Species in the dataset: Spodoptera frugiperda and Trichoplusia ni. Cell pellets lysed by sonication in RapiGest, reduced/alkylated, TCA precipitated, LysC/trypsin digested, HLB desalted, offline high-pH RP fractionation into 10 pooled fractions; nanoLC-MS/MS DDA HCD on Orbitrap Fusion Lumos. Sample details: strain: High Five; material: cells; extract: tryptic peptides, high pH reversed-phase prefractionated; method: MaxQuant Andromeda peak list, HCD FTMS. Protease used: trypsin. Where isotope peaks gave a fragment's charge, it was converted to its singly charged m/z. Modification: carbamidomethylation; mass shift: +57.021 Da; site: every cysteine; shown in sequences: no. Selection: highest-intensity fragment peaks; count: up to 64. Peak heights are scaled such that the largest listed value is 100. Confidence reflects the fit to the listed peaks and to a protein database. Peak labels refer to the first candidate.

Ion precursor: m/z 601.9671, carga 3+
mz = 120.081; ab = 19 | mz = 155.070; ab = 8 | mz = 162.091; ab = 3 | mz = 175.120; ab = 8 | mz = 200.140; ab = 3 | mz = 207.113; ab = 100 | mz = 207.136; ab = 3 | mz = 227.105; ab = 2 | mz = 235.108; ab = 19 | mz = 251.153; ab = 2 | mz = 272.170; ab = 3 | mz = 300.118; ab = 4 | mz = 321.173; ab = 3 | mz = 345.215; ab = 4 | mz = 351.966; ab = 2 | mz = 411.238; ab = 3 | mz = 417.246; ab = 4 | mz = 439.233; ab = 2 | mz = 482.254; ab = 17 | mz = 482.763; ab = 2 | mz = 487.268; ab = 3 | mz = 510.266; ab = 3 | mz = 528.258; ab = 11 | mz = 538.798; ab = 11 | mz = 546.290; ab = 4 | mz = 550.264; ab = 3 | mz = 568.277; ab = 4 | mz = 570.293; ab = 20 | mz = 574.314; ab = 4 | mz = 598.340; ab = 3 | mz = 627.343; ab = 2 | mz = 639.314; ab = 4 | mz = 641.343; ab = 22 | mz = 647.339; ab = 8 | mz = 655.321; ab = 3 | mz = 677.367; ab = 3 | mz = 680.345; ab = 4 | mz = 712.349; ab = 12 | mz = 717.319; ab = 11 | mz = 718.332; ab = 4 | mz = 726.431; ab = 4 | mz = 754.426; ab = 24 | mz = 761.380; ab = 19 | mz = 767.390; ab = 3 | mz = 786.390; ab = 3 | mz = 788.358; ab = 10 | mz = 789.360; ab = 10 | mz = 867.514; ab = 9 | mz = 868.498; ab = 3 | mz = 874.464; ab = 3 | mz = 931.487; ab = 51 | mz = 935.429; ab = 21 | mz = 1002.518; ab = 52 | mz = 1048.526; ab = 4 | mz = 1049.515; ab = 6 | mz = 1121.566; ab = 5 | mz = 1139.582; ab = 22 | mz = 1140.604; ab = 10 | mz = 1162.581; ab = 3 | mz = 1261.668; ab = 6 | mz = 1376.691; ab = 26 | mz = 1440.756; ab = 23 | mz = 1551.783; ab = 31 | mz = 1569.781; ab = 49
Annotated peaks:
ion	m/z
y1 +R	175.120
y3 +LE	417.246
y4 +E	546.290
y5 +T	647.339
y6 +N	761.380
y7 +I	874.464
y8 +G	931.487
y9 +A	1002.518
y10 +H	1139.582
y10^2+	570.293
y12^2+ +TL	677.367
y13 +S	1440.756
y14 +E	1569.781
b2 +SF	235.108
y10-H2O	1121.566
y14-H2O	1551.783
a2	207.113
internal LH	251.153
internal STLH	439.233
immonium F	120.081
ID: SFESTLHAGINTELER
ID confidence: 99%
Other contenders: -
Elemental formula: C77H122N22O28 | Explained intensity: 59% | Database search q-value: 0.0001 | Neutral mass: 1802.879 Da | Residues whose order the peaks leave open: S1-F2, T5-L6, L14-E15